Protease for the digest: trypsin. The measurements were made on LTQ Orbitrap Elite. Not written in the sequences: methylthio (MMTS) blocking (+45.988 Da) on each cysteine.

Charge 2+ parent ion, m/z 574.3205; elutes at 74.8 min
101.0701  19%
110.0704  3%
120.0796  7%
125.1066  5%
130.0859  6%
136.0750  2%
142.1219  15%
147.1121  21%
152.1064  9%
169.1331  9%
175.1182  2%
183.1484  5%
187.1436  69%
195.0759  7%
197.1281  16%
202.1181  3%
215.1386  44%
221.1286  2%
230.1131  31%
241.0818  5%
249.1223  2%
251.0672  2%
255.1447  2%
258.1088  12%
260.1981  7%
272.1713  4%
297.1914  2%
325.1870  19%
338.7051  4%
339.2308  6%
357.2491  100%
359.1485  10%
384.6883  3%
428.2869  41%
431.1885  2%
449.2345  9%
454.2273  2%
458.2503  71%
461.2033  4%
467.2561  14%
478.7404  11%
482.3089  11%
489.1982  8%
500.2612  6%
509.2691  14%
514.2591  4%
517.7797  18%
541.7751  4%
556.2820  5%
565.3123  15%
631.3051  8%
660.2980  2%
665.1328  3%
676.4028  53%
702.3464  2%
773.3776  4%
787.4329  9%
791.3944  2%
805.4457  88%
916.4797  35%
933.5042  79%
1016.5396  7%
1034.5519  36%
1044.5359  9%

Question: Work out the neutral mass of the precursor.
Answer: The neutral mass is 1146.626 Da, from (m/z − 1.00728) × 2.

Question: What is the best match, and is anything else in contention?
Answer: LTQETFAPLK
Match confidence: 0.99

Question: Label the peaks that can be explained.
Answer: immonium Q (101.0701) | immonium F (120.0796) | y1-NH3 (130.0859) | y1 (147.1121) | a2 (187.1436) | b2-H2O (197.1281) | internal TQ-CO (202.1181) | b2 (215.1386) | internal TF-CO (221.1286) | internal TQ (230.1131) | internal TF (249.1223) | internal QE (258.1088) | y2 (260.1981) | b3-H2O (325.1870) | y6 2+ (338.7051) | y3 (357.2491) | y4 (428.2869) | b4-H2O (454.2273) | y8-H2O 2+ (458.2503) | y8 2+ (467.2561) | y9-NH3 2+ (509.2691) | y9 2+ (517.7797) | precursor-H2O 2+ (565.3123) | y6 (676.4028) | b6-H2O (702.3464) | b7-H2O (773.3776) | y7-H2O (787.4329) | b7 (791.3944) | y7 (805.4457) | y8-NH3 (916.4797) | y8 (933.5042) | y9-H2O (1016.5396) | y9 (1034.5519)

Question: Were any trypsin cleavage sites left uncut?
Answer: No.

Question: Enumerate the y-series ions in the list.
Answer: y1, y2, y3, y4, y6, y7, y8 and y9.

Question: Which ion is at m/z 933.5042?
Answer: At m/z 933.5042 the ion is y8, which denotes the last 8 residues (QETFAPLK), charge 1+.